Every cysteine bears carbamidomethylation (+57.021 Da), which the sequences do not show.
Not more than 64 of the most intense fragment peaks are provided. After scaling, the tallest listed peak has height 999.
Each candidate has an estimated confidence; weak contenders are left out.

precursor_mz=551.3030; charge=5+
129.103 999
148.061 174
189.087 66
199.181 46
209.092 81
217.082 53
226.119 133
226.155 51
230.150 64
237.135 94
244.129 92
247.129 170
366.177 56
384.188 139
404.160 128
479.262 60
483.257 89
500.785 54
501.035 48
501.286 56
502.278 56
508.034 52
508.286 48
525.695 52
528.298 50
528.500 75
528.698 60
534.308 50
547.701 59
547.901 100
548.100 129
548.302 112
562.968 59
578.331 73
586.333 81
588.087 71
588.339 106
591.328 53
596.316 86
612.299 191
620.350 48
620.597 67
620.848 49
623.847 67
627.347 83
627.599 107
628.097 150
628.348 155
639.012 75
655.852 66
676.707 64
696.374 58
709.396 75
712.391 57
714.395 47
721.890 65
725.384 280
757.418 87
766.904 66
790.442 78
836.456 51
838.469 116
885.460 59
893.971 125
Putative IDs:
1) DKCPKCKGKKVLNETKILEVHVE - confident, 99%
Mods: only the fixed ones
Chemical formula: C119H206N34O36S2
Theoretical neutral mass: 2751.4775 Da
Bonds covered: 15 of 22
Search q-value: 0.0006
Taxon: Trichoplusia ni
Neutral mass: 2751.479 Da
Specificity: one end was not made by the enzyme
Residues the ladder does not order: P4-K10, N13-E14
Matched peaks:
148.061,y1
226.119,b2-H2O
226.155,PK internal
230.150,TK internal
237.135,VH internal
244.129,b2
247.129,y2
366.177,y3-H2O
384.188,y3
404.160,b3
479.262,LEVH internal
483.257,y4
508.286,y13+++
528.298,y22^5
528.500,y22^5 isotope
528.698,y22^5 2nd isotope
534.308,y9++
547.701,prec-H2O^5
547.901,prec-NH3^5
548.100,prec-NH3^5 isotope
548.302,prec-NH3^5 2nd isotope
596.316,b15+++
612.299,y5
639.012,b16+++
655.852,y11++
676.707,b17+++
712.391,y12++
725.384,y6
757.418,b19+++
790.442,b20+++
838.469,y7
885.460,b15-NH3++
893.971,b15++

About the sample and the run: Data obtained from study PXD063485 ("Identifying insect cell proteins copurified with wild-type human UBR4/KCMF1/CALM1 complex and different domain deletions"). The sample was taken from Trichoplusia ni. Recorded for this sample: strain: High Five cells; material: purified recombinant human UBR4/KCMF1/CALM1 complex with copurified insect proteins; extract: HisTrap affinity and size-exclusion purification. Protein cleavage by Asp-N. The instrument in this experiment was Orbitrap Exploris 480; ions were fragmented by HCD.